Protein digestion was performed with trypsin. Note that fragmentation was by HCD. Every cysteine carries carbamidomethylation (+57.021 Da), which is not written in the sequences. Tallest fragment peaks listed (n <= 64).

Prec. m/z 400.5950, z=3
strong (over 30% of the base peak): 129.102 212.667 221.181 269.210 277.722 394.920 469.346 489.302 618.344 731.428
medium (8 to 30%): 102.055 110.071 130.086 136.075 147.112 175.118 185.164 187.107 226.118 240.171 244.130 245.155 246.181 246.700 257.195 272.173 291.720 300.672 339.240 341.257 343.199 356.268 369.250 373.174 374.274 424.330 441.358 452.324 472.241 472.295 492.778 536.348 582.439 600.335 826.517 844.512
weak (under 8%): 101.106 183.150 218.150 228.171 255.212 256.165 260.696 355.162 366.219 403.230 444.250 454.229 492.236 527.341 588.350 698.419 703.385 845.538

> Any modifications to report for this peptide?
No, none to report.

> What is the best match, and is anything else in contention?
KKVILEDKVK [0.99]

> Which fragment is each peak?
147.112	y1+
246.181	y2+
374.274	y3+
489.302	y4+
245.155	y4++
618.344	y5+
731.428	y6+
366.219	y6++
844.512	y7+
472.295	y8++
536.348	y9++
257.195	b2+
129.102	b2++
356.268	b3+
469.346	b4+
582.439	b5+
291.720	b5++
527.341	b9++
130.086	y1-NH3+
228.171	y2-H2O+
600.335	y5-H2O+
300.672	y5-H2O++
240.171	b2-NH3+
339.240	b3-NH3+
452.324	b4-NH3+
101.106	a1+
394.920	precursor-NH3+++
244.130	int DK
343.199	int DKV
355.162	int EDK-H2O
373.174	int EDK
472.241	int EDKV
102.055	imm. E

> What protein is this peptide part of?
Thyroglobulin (TG, P01266), residues 1953 to 1962.

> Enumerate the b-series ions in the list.
b2, b3, b4, b5 and b9.

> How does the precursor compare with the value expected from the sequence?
-1.4 ppm, based on a calculated m/z of 400.5956.

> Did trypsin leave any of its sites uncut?
The number of missed sites is 3: after K1, K2 and K8.